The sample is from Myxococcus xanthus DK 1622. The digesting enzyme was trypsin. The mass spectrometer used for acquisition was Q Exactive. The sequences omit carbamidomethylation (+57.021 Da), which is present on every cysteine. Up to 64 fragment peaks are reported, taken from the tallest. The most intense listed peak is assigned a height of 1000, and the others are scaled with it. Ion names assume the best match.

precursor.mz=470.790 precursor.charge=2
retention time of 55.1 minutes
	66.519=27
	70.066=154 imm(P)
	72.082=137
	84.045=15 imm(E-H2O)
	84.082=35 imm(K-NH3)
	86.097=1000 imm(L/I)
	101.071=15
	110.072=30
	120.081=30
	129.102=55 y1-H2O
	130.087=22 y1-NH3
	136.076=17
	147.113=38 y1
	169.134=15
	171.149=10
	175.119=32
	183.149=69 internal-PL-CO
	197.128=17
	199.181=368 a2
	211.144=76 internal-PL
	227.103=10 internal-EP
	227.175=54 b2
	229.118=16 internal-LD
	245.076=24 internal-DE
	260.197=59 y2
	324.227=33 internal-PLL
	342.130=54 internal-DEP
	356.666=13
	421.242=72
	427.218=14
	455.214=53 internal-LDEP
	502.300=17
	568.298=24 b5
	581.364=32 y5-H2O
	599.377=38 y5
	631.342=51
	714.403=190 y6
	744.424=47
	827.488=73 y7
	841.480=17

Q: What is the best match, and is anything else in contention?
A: LLDEPLLK
Estimated probability: 0.99

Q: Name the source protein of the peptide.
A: DNA-binding protein (MXAN_4958, Q1D2K9), residues 84 to 91.

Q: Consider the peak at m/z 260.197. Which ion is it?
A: The ion observed at m/z 260.197 is y2. It represents the last 2 residues (LK), charge 1+.